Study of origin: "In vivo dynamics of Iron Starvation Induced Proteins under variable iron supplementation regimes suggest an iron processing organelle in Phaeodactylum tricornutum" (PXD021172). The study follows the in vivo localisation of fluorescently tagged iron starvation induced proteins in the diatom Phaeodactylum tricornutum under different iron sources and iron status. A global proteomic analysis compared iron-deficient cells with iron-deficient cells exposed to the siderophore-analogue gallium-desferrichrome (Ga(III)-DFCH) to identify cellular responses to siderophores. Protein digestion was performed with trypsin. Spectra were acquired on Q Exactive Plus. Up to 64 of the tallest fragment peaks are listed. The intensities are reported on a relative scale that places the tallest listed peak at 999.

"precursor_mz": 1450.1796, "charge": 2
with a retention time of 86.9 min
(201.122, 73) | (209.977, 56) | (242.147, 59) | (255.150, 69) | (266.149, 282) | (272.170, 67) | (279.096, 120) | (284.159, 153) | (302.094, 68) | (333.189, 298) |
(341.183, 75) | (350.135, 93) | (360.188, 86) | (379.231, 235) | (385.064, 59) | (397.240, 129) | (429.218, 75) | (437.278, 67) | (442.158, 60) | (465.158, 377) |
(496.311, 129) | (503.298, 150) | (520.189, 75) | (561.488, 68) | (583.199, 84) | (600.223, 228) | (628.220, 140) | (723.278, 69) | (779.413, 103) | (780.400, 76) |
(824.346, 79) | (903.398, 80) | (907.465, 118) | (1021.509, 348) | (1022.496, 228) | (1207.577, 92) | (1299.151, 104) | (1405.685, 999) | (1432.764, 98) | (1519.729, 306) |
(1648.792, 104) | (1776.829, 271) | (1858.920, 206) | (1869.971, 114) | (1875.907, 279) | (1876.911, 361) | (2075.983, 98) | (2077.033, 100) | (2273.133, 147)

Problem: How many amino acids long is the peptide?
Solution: A total of 24 residues.

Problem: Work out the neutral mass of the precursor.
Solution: 2898.345 Da, from (m/z − 1.00728) × 2.

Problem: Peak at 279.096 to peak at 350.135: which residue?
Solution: Taking the difference yields 71.039, in agreement with alanine (A), residue mass 71.037.

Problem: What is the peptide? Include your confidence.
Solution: {"YDADYPVSIVEQNPTWNQFEGLWK": "secure, 99%"}

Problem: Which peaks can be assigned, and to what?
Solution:
m/z 333.189: y2
m/z 503.298: y4
m/z 779.413: y6
m/z 907.465: y7
m/z 1021.509: y8
m/z 1207.577: y9
m/z 1405.685: y11
m/z 1519.729: y12
m/z 1776.829: y14
m/z 1875.907: y15
m/z 2075.983: y17
m/z 279.096: b2
m/z 350.135: b3
m/z 465.158: b4
m/z 628.220: b5
m/z 824.346: b7
m/z 201.122: SI internal
m/z 266.149: PVS-H2O internal
m/z 284.159: PVS internal
m/z 360.188: YPV internal
m/z 397.240: PVSI internal
m/z 496.311: PVSIV internal
m/z 1876.911: y15 iso1

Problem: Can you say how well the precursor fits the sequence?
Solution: Calculated m/z 1450.1823 implies an error of -1.9 ppm.

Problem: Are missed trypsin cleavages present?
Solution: No missed sites.